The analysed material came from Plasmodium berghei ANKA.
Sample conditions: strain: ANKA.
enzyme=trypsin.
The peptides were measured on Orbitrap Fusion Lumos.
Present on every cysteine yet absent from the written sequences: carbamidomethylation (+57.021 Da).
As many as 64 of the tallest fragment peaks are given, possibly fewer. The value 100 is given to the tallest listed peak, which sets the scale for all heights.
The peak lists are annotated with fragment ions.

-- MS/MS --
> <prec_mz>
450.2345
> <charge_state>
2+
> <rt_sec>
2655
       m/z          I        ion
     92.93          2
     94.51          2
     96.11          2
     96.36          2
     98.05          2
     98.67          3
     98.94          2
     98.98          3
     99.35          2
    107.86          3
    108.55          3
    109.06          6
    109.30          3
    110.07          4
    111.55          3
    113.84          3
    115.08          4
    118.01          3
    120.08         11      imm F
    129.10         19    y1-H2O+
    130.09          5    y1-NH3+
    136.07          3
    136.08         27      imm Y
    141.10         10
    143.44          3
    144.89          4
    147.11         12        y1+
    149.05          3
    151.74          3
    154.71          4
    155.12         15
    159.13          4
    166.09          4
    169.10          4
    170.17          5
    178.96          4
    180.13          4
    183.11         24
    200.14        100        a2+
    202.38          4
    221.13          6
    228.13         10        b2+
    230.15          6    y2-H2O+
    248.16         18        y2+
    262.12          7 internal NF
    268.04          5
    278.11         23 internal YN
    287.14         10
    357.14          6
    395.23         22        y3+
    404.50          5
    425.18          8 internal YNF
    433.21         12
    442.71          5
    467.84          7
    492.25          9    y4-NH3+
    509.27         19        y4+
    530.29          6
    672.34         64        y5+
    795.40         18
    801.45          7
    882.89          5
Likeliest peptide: NIYNFTK
Assignment confidence: very strong
Modifications: none
Chemical formula: C42H62N10O12
Theoretical neutral mass: 898.4549 Da
Intensity explained: 60%
Bonds covered: 5 of 6
Precursor neutral mass: 898.454 Da
Order not fixed by the main ion series: N1-I2